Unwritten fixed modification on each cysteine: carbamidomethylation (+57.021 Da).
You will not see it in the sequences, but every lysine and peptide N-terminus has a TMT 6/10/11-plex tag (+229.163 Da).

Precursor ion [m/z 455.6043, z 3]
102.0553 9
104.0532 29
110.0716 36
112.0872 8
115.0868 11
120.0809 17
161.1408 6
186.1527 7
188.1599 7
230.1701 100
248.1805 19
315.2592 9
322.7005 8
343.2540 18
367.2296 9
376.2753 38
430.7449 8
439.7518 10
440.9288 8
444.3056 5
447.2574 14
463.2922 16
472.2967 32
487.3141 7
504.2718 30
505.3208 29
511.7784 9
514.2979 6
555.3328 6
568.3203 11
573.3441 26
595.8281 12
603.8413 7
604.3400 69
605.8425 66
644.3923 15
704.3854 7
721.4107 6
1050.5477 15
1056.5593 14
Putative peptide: IETMREK
Confidence: confident
Explained intensity: 49% | Backbone bonds with an ion: 6 of 6 | Protein match: Albumin (ALB, P02769) | Residues: 205-211 | Taxon: Bos taurus | Neutral mass: 1363.791 Da
What each peak is:
102.06 → immonium E
104.05 → immonium M
112.09 → immonium R-NH3
230.17 → cleaved tag
315.26 → a1
322.70 → y3-NH3^2+
343.25 → b1
376.28 → y1
430.74 → b5^2+
444.31 → a2
447.26 → y5^2+
472.30 → b2
505.32 → y2
511.78 → y6^2+
555.33 → b3-H2O
573.34 → b3
644.39 → y3-NH3
704.39 → b4

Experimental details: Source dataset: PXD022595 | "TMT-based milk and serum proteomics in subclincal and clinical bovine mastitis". Sample origin: Bos taurus. Naturally occurring bovine mastitis was studied by quantifying milk and serum proteome changes in healthy cows, cows with subclinical mastitis and cows with clinical mastitis. Samples from individual cows were TMT sixplex labelled together with a pooled internal standard and analysed by shotgun LC-MS/MS; these runs are the serum sets. The proteins had been digested by trypsin. Measurements were performed with Q Exactive as the instrument.